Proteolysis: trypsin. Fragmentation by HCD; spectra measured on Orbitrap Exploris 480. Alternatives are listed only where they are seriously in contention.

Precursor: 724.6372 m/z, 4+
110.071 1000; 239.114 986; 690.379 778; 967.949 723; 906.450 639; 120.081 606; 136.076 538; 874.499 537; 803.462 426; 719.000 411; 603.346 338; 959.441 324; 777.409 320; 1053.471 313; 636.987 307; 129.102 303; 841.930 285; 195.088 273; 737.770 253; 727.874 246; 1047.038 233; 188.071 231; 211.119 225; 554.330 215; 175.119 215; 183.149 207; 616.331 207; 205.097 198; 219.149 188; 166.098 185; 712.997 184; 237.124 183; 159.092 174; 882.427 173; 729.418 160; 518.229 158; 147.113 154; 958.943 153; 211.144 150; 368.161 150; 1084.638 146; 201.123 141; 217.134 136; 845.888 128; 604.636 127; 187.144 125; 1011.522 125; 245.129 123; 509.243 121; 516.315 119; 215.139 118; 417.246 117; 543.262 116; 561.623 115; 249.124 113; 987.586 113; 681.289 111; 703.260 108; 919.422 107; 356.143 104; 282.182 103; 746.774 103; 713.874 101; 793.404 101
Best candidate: KHQDQRPAHWGLVEEPLALSSVLER
Confidence in the match: firm, 99%
Modifications: none | Molecular formula: C128H203N39O38 | Calculated monoisotopic mass: 2894.5151 Da | Error: +1.6 ppm
Assigned peaks: {"imm. H": 110.07, "y6": 690.38, "b15++": 906.45, "y8": 874.50, "y7": 803.46, "y5": 603.35, "b13++": 777.41, "b16+++": 636.99, "b14++": 841.93, "b12++": 727.87, "b18++": 1047.04, "y1": 175.12, "internal-PL-CO": 183.15, "imm. W": 159.09, "internal-PL": 211.14, "y10": 1084.64, "internal-LS": 201.12, "b15+++": 604.64, "b17++": 1011.52, "b4": 509.24, "y4": 516.32, "y3": 417.25, "b14+++": 561.62, "y9": 987.59, "internal-EEP": 356.14, "internal-PLA": 282.18, "b6": 793.40}